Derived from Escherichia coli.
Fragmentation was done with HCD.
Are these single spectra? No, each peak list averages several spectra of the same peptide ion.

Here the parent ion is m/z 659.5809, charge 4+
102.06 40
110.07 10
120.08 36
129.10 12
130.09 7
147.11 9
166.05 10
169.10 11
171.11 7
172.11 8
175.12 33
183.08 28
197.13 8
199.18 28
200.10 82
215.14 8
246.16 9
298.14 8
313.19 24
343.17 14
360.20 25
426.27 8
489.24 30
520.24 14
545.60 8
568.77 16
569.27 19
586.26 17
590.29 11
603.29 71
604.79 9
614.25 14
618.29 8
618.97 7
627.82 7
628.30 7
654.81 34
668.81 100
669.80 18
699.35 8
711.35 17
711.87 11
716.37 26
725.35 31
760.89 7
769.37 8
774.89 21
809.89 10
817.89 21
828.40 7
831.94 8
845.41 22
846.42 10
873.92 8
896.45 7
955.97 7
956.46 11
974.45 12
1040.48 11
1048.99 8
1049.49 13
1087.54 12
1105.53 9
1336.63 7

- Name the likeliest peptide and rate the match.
  AQILLGEFEPAEIVLEELNENAR and a potassium ion in place of a proton (+37.956 Da), position not fixed by the fragments
Chance of being right: 99%

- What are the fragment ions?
  b2 (200.10), y5 (603.29), imm E (102.06), imm F (120.08), y1 (175.12), y4 (489.24), b2-NH3 (183.08), y6 (716.37), y3 (360.20), b3 (313.19), y7 (845.41), y5-NH3 (586.26), y3-NH3 (343.17), y18^2 13C (1049.49), y8 (974.45), y9 (1087.54), y18-NH3^2 (1040.48), y8-H2O (956.46), int PA (169.10), y7 13C (846.42), y2 (246.16), y19^2 (1105.53), y15-NH3^2 (873.92), b4 (426.27), y18^2 (1048.99), int PAE (298.14), a2 (172.11), y6-NH3 (699.35), y16^2 (955.97), int LG (171.11), b12 (1336.63), y7-NH3 (828.40)